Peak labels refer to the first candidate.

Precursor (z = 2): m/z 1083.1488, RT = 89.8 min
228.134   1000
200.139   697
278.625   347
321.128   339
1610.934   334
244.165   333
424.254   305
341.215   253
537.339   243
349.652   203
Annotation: y2 at 244.165; y15 at 1610.934; b2 at 228.134; b3 at 341.215; b4-H2O at 424.254; b5-H2O at 537.339; a2 at 200.139
Hits:
1. NIITINNTATLLITQIIAPK: 0.60

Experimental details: The sample was taken from Saccharomyces cerevisiae. The study tests whether N-terminal acetyltransferases NatA, NatB and NatC bind translating ribosomes that make specific sets of proteins, especially mitochondrial precursors for NatC. Protein A-tagged catalytic subunits (Ard1p, Nat3p, Mak3p) were immunoprecipitated by selective translating ribosome affinity purification, with an untagged strain as control. Co-purified proteins were identified by label-free LC-MS/MS in two independent experiments. Experimental condition: strain: BY4741; material: cells; genotype: wild type (untagged); treatment: untagged control; extract: IgG affinity purification of translating ribosomes (sel-TRAP). Digested with trypsin. Spectra from Q Exactive, fragmentation method HCD.